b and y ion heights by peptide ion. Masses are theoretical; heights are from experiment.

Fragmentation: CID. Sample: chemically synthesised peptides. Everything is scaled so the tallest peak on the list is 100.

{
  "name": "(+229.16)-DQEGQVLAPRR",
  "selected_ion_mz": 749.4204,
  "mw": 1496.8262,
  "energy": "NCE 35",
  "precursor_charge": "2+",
  "productMz": [345.197,428.273,448.775,473.256,499.310,577.325,602.298,612.394,659.320,662.365,711.462,787.378,886.447,896.542,999.531,1025.585,1070.568,1153.644,1323.722],
  "I": [21,6,8,4,4,100,26,4,4,23,13,8,8,17,13,2,17,13,40],
  "ion": ["b1","y3","y8^2","b2","y4","y10^2","b3","y5","b4","b10^2","y6","b5","b6","y8","b7","y9","b8","y10","b10"]
}

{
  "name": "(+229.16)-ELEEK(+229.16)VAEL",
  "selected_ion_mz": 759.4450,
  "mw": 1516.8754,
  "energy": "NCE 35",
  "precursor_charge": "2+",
  "productMz": [359.213,472.297,544.324,580.342,593.858,601.339,629.376,693.898,730.382,788.508,917.551,1046.593,1159.677],
  "I": [10,5,25,14,21,11,56,100,10,9,9,5,9],
  "ion": ["b1","b2","b5^2","y8^2","b6^2","b3","b7^2","b8^2","b4","y5","y6","y7","y8"]
}

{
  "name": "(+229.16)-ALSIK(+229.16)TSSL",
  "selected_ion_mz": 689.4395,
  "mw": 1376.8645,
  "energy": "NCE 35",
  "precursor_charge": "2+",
  "productMz": [301.207,414.291,482.797,486.336,501.323,536.860,580.376,614.407,623.892,764.472,877.556,964.588,971.665,1072.713,1077.672],
  "I": [55,44,9,97,43,73,100,45,87,53,29,85,4,2,63],
  "ion": ["b1","b2","y7^2","b5^2","b3","b6^2","b7^2","b4","b8^2","y5","y6","y7","b5","b6","y8"]
}

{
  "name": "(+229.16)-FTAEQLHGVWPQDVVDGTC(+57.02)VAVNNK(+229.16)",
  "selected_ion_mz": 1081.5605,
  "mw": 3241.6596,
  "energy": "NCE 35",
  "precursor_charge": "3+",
  "productMz": [376.276,377.239,478.286,490.319,528.787,549.323,557.298,604.362,606.832,653.835,678.366,699.872,703.430,748.398,774.467,806.425,812.428,869.941,873.536,874.446,919.509,922.972,969.010,1016.012,1026.523,1033.566,1055.034,1056.568,1105.558,1113.589,1134.614,1162.586,1185.573,1191.635,1212.657,1235.107,1270.626,1306.662,1320.160,1377.181,1383.198,1398.737,1405.731,1434.203,1495.790,1504.799,1619.826,1623.848,1738.875,1747.885,1844.937],
  "I": [9,5,3,9,18,4,38,24,28,14,28,24,19,3,42,26,14,58,17,6,74,17,42,34,100,25,10,27,3,9,6,11,13,79,45,21,30,37,7,3,3,53,21,8,1,20,9,1,1,2,23],
  "ion": ["y1","b1","b2","y2","b7^2","b3","b8^2","y3","b9^2","y10^2","b4","b10^2","y4","b11^2","y5","b5","b12^2","b13^2","y6","y14^2","b6","y15^2","b15^2","y16^2","b16^2","y7","b17^2","b7","b18^2","b8","y8","y19^2","b19^2","y9","b9","b20^2","b21^2","y10","b22^2","b23^2","y23^2","b10","y11","b24^2","b11","y12","y13","b12","b13","y14","y15"]
}

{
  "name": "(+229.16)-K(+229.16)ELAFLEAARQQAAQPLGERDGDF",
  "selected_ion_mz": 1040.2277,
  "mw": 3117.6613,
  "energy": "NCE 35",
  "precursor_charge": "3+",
  "productMz": [524.334,580.876,587.428,609.263,645.397,680.916,716.471,794.485,795.327,829.555,858.514,900.592,908.411,915.448,922.543,958.062,979.969,993.580,1005.464,1047.660,1057.610,1106.136,1145.564,1160.744,1162.678,1191.189,1202.106,1204.559,1255.710,1266.628,1275.596,1289.787,1391.274],
  "I": [17,8,17,25,17,17,33,25,17,17,17,25,17,58,33,25,83,25,42,17,100,8,8,17,25,8,25,17,58,17,17,42,8],
  "ion": ["b5^2","b6^2","b1","y5","b7^2","b8^2","b2","b10^2","y7","b3","b11^2","b4","y8","y17^2","b12^2","b13^2","y18^2","b14^2","y9","b5","b15^2","b16^2","y21^2","b6","b17^2","b18^2","y22^2","y11","b19^2","y23^2","y12","b7","b21^2"]
}

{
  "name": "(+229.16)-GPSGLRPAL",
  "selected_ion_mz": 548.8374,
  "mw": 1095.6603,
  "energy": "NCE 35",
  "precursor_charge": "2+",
  "productMz": [203.139,287.192,300.192,384.244,399.245,405.745,447.772,456.293,471.276,483.290,528.298,569.377,626.398,641.382,713.430,797.483,810.483],
  "I": [1,10,14,1,100,1,2,3,5,19,15,1,3,17,1,7,19],
  "ion": ["y2","b1","y3","b2","b6^2","y8^2","b7^2","y4","b3","b8^2","b4","y5","y6","b5","y7","b6","y8"]
}

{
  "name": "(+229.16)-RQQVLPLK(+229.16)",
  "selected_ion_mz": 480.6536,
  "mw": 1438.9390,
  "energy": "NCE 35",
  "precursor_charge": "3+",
  "productMz": [257.669,293.710,321.698,350.252,371.232,376.276,386.271,427.774,463.815,489.360,514.330,532.843,586.413,642.388,699.497,741.457,798.565,854.541,1064.678],
  "I": [3,17,17,2,41,27,3,56,2,15,3,7,100,54,11,9,1,12,1],
  "ion": ["b2^2","y3^2","b3^2","y4^2","b4^2","y1","b1","b5^2","y6^2","y2","b2","b7^2","y3","b3","y4","b4","y5","b5","b7"]
}

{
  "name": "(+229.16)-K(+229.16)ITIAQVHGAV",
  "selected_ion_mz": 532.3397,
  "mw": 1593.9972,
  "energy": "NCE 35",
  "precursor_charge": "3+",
  "productMz": [294.218,350.760,383.204,401.284,457.826,482.272,493.344,557.373,606.908,675.437,703.948],
  "I": [1,1,5,2,3,1,100,36,63,6,1],
  "ion": ["b1^2","b2^2","y4","b3^2","b4^2","y5","b5^2","b6^2","b7^2","b8^2","b9^2"]
}

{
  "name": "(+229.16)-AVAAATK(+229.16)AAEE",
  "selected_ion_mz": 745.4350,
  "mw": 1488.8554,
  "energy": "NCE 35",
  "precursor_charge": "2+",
  "productMz": [301.207,400.276,471.313,536.350,542.350,571.869,607.387,613.387,671.908,714.435,776.435,877.483,948.520,1019.557,1071.693,1090.594,1189.663],
  "I": [20,25,22,34,21,40,48,18,100,9,10,20,25,26,1,37,20],
  "ion": ["b1","b2","b3","b7^2","b4","b8^2","b9^2","b5","b10^2","b6","y5","y6","y7","y8","b7","y9","y10"]
}

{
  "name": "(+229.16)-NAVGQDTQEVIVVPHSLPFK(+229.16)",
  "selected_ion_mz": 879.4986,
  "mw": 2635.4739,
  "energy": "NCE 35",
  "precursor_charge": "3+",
  "productMz": [344.213,376.276,415.250,479.290,514.319,523.344,527.816,571.340,577.350,620.397,626.884,683.426,699.399,733.481,797.482,814.426,820.513,861.511,908.991,912.035,915.473,952.507,957.572,969.549,1009.049,1043.532,1054.625,1057.576,1062.089,1111.623,1131.110,1153.693,1172.574,1252.761,1271.643,1365.846,1384.727,1483.795,1582.864],
  "I": [2,6,6,2,18,2,11,3,9,51,4,3,10,15,3,11,17,2,2,2,8,9,8,1,11,5,100,3,3,1,2,11,12,6,11,2,6,7,19],
  "ion": ["b1","y1","b2","y6^2","b3","y2","y7^2","b4","y8^2","y3","y9^2","y10^2","b5","y4","y12^2","b6","y5","y13^2","b15^2","y14^2","b7","b16^2","y6","y15^2","b17^2","b8","y7","b18^2","y17^2","y18^2","b19^2","y8","b9","y9","b10","y10","b11","b12","b13"]
}